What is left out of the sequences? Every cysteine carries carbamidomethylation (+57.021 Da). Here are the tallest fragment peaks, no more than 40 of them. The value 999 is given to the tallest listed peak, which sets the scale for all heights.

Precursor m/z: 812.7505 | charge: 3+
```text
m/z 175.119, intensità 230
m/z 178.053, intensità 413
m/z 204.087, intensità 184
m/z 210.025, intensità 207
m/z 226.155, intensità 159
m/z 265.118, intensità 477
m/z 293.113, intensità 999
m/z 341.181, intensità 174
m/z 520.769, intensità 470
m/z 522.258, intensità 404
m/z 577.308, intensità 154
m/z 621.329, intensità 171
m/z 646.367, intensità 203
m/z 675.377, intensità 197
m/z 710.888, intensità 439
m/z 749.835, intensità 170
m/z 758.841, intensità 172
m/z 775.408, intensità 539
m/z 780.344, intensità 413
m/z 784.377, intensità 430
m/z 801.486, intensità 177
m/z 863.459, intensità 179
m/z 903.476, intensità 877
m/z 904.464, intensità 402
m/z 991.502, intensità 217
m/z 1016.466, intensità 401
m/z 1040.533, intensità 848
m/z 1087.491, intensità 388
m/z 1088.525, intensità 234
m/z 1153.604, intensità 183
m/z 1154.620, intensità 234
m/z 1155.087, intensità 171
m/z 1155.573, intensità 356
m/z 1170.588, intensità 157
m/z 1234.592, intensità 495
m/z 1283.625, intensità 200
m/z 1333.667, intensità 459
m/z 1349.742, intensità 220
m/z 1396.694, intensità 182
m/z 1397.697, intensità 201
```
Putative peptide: KPDGVFQEDAPVIHQEMIGGLR
Match confidence: 90%
Modifications: none | Formula: C107H170N30O33S | Mass error: +1.2 ppm | Matched intensity: 46% | Backbone bonds with an ion: 10 of 21 | Measured neutral mass: 2435.230 Da | Termini: one end was not made by the enzyme | Order not shown by the fragments: K1-P2, G4-D9, P11-V12, M17-L21
Assignments:
ion	m/z
y8	903.48
y9	1040.53
y7	775.41
y9²⁺	520.77
y13²⁺	710.89
b9	1016.47
b10	1087.49
y1	175.12
y12	1349.74
y6	646.37
b13 iso1	1397.70
b12	1283.63
y12²⁺	675.38
y10	1153.60
b13	1396.69
b3	341.18
b2	226.16
y10²⁺	577.31

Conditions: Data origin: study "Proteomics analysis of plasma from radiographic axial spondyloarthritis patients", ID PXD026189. Taxon: Homo sapiens. Sample conditions: material: depleted plasma; treatment: adalimumab; clinical group: axial spondyloarthritis, non-responder. The digest was prepared with trypsin. Run on Q Exactive HF.